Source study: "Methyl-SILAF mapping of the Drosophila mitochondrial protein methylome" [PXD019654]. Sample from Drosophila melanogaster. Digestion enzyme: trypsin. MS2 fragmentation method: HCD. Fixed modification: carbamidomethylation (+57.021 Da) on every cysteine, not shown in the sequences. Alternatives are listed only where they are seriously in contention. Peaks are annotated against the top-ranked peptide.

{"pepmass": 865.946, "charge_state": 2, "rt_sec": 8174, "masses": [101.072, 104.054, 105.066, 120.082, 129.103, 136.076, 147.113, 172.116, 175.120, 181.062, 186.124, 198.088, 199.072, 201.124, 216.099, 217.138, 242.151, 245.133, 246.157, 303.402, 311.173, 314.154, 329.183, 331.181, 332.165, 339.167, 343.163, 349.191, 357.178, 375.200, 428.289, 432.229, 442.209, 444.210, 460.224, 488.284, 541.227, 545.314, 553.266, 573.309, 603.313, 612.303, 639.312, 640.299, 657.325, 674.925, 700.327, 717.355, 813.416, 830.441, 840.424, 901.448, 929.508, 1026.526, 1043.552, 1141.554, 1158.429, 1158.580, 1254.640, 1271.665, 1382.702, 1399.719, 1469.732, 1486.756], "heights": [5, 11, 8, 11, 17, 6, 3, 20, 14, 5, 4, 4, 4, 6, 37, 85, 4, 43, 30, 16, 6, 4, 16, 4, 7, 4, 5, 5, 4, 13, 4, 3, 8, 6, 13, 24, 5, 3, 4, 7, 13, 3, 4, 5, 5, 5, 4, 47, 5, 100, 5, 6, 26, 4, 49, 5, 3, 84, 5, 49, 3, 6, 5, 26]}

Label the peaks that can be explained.
y1+ +R at 175.120; y2+ +A at 246.157; y3+ +E at 375.200; y4+ +L at 488.284; y5+ +D at 603.313; y6+ +N at 717.355; y7+ +L at 830.441; y8+ +V at 929.508; y9+ +N at 1043.552; y10+ +D at 1158.580; y11+ +L at 1271.665; y12+ +Q at 1399.719; y13+ +S at 1486.756; b2+ +MI at 245.133; b3+ +S at 332.165; b4+ +Q at 460.224; b5+ +L at 573.309; b8+ +DNV at 901.448; y6-NH3+ at 700.327; y7-NH3+ at 813.416; y9-NH3+ at 1026.526; y10-NH3+ at 1141.554; y11-NH3+ at 1254.640; y12-NH3+ at 1382.702; y13-NH3+ at 1469.732; b3-H2O+ at 314.154; b4-H2O+ at 442.209; a2+ at 217.138; a4+ at 432.229; a5+ at 545.314; int(SQ-H2O) at 198.088; int(IS) at 201.124; int(SQ) at 216.099; int(QL) at 242.151; int(ISQ-H2O) at 311.173; int(ISQ) at 329.183; int(LDN) at 343.163; int(QLD) at 357.178; int(SQLD) at 444.210; imm(Q) at 101.072; imm(M) at 104.054

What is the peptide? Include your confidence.
MISQLDNVLNDLEAR, 99%

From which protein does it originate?
Mitochondrial proton/calcium exchanger protein (Letm1, P91927), residues 629 to 643.

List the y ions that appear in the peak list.
y1, y2, y3, y4, y5, y6, y7, y8, y9, y10, y11, y12 and y13.

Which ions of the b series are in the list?
b2, b3, b4, b5 and b8.